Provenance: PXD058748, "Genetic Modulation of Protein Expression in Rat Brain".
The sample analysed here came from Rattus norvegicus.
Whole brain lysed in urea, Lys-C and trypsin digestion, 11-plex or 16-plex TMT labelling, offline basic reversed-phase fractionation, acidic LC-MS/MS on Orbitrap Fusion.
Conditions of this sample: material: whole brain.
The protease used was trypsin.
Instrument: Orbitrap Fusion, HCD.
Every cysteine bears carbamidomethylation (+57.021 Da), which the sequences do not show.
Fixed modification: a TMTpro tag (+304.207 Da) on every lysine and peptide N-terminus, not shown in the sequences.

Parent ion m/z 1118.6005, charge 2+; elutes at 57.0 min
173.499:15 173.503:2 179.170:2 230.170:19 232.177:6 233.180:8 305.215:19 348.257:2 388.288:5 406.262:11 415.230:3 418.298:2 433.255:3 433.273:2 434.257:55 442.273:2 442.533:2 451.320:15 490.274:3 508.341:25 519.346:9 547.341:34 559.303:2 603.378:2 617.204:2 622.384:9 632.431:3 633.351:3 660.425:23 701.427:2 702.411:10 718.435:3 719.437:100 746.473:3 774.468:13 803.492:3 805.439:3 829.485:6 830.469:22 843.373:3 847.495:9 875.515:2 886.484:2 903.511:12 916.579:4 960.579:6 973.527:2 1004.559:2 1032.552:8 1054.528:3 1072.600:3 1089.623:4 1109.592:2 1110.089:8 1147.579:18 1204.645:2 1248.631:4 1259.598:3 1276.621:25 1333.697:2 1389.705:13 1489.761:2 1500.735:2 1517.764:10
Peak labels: y1 +K = 451.320 | y2 +G = 508.341 | y3 +N = 622.384 | y4 +P = 719.437 | y5 +Q = 847.495 | y6 +I = 960.579 | y7 +E = 1089.623 | y8 +D = 1204.645 | y9 +E = 1333.697 | b1 +E = 434.257 | b2 +I = 547.341 | b3 +L = 660.425 | b4 +N = 774.468 | b5 +E = 903.511 | b6 +E = 1032.552 | b7 +D = 1147.579 | b8 +E = 1276.621 | b9 +I = 1389.705 | b10 +Q = 1517.764 | y4-H2O = 701.427 | y4-NH3 = 702.411 | y5-NH3 = 830.469 | y7-NH3 = 1072.600 | b5-NH3 = 886.484 | b8-NH3 = 1259.598 | b10-NH3 = 1500.735 | a1 = 406.262 | a2 = 519.346 | a3 = 632.431 | a4 = 746.473 | a5 = 875.515 | a6 = 1004.559 | a8 = 1248.631 | a10 = 1489.761 | parent-H2O^2+ = 1109.592 | parent-NH3^2+ = 1110.089 | whole tag = 305.215
Candidate peptides:
* EILNEEDEIQPNGK - firm
Elemental formula: C84[13C]14H160N20[15N]4O34; Calculated mass: 2235.1880 Da; Mass error: -0.7 ppm; Share of listed intensity explained: 81%; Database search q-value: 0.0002; Source protein: Fatty acid CoA ligase Acsl3 (Acsl3, Q63151); Species: Rattus norvegicus; Neutral mass: 2235.186 Da; Stretches of unproven order: none